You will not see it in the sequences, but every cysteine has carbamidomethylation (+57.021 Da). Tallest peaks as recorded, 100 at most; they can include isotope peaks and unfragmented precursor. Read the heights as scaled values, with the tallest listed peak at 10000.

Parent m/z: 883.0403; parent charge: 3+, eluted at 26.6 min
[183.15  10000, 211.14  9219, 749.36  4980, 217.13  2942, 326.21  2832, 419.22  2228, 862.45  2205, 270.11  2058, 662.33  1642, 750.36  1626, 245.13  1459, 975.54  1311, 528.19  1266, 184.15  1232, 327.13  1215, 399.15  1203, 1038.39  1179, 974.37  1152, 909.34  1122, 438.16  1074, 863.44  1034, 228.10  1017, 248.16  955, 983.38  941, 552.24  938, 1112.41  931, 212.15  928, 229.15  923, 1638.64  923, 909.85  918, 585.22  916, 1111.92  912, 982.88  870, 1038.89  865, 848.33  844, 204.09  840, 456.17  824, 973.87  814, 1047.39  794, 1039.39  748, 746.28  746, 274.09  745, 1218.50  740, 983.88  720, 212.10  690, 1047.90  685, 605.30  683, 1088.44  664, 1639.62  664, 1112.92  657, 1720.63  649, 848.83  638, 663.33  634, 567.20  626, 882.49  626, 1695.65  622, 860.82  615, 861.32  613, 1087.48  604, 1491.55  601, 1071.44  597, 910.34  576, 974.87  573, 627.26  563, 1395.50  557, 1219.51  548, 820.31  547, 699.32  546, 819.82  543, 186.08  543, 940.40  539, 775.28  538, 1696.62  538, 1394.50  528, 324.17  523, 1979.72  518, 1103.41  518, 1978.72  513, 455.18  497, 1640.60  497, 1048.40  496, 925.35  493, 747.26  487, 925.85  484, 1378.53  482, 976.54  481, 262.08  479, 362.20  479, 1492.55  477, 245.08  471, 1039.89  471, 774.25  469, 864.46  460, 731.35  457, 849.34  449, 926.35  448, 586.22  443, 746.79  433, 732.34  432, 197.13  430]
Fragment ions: y2+ = 229.15, y3+ = 326.21, b2+ = 245.13, b6+ = 699.32, b9+ = 1087.48, b10+ = 1218.50, b11+ = 1378.53, b13+ = 1638.64, b13++ = 819.82, b14+ = 1695.65, b14++ = 848.33, b16++ = 925.35, b17++ = 982.88, b18++ = 1047.39, b19++ = 1111.92, y2-H2O+ = 211.14, b3-H2O+ = 324.17, b12-H2O+ = 1491.55, b12-H2O++ = 746.28, b17-H2O++ = 973.87, b17-NH3++ = 974.37, b18-H2O++ = 1038.39, b19-NH3++ = 1103.41, a2+ = 217.13, internal GPG = 212.10, internal PGD = 270.11, internal GPGD = 327.13, internal PGDE = 399.15, internal PGDEE = 528.19, internal PPQND = 552.24, internal PGDEEV = 627.26, y2-H2O+ 13C = 212.15, b12-H2O++ 13C = 746.79, b14++ 13C = 848.83, b14++ 13C2 = 849.34, b16++ 13C = 925.85, b16++ 13C2 = 926.35, b17-NH3++ 13C = 974.87, b17++ 13C = 983.38, b17++ 13C2 = 983.88, b18-H2O++ 13C = 1038.89, b18-H2O++ 13C2 = 1039.39, b18-H2O++ 13C3 = 1039.89, b18++ 13C = 1047.90, b18++ 13C2 = 1048.40, b19++ 13C = 1112.41, b19++ 13C2 = 1112.92, b10+ 13C = 1219.51, b12-H2O+ 13C = 1492.55
Sequences that fit:
1. FPPQNDHNHMCMEGPGDEEVPLP | firm
Mods: only the fixed ones
Calculated mass: 2646.0937 Da
Cleavages seen: 13 of 22
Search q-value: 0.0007
From protein: Frizzled-4 (FZD4, Q9ULV1)
Residues: 148-170
Taxon: Homo sapiens
Measured neutral mass: 2646.099 Da
Stretches of unproven order: F1-P2, P3-D6, H7-H9, M12-E13, P15-G16, L22-P23

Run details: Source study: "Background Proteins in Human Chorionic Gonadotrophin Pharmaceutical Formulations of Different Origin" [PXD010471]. Taxon: Homo sapiens. Proteins were digested with trypsin. The instrument in this experiment was Q Exactive; ions were fragmented by HCD.